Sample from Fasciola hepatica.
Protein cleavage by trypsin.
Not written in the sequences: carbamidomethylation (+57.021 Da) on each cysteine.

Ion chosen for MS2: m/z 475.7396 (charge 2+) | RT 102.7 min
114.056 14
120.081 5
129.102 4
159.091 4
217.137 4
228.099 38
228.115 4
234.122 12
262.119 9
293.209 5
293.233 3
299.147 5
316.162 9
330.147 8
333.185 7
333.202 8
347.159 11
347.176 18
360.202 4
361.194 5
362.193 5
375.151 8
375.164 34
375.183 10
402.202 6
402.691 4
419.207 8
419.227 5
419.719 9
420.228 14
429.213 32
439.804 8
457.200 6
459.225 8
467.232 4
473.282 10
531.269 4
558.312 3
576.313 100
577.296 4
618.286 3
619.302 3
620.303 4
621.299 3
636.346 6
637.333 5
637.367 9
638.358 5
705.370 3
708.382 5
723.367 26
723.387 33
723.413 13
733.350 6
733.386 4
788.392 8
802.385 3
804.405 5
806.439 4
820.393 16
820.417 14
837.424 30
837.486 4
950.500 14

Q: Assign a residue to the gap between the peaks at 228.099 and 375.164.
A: Subtraction gives 147.065, which matches the residue mass of phenylalanine (F) (147.068).

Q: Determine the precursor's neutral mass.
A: 949.465 Da [(m/z − 1.00728) × 2].

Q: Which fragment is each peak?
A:
- 114.056: b1
- 120.081: immonium F
- 129.102: y1-H2O
- 159.091: immonium W
- 228.099: b2
- 234.122: internal-NF-CO
- 262.119: internal-NF
- 316.162: y2-NH3
- 347.176: a3
- 362.193: y6++
- 375.164: b3
- 420.228: y3
- 457.200: b4-NH3
- 467.232: prec-NH3++
- 558.312: y5-H2O
- 576.313: y5
- 618.286: b6
- 705.370: y6-H2O
- 723.387: y6
- 820.393: y7-NH3
- 837.424: y7

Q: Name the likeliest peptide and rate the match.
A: [Acetyl]-ANFVGSWK
Probability correct: 95%

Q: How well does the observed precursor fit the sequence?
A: By calculation the m/z is 475.7402, which means an error of -1.2 ppm.